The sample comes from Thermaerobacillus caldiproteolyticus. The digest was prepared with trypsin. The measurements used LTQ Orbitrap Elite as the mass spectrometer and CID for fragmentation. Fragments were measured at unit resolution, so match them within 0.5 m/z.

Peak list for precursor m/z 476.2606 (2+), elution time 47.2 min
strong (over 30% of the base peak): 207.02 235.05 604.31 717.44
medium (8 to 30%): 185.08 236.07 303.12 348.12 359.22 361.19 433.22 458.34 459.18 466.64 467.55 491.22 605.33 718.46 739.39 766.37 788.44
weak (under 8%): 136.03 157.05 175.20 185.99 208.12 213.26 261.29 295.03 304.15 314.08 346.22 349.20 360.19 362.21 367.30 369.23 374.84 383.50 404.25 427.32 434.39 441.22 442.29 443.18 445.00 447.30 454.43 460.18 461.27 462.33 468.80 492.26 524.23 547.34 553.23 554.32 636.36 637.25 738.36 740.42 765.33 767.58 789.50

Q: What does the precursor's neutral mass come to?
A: Applying (m/z − 1.00728) × 2 yields 950.507 Da.

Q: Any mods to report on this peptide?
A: No, there is none to report.

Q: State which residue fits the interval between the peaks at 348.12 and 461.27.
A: A gap of 113.15 fits leucine or isoleucine (L/I), residue mass 113.08.

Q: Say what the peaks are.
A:
261.29 → y_3
491.22 → y_5
604.31 → y_6
303.12 → y_6++
717.44 → y_7
359.22 → y_7++
788.44 → y_8
235.05 → b_2
348.12 → b_3
461.27 → b_4
443.18 → b_4-H2O
207.02 → a_2
433.22 → a_4
467.55 → precursor-H2O++
462.33 → b_4 iso1
492.26 → y_5 iso1
605.33 → y_6 iso1
718.46 → y_7 iso1
789.50 → y_8 iso1

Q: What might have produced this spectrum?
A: {"YAIIETGGK": 0.99}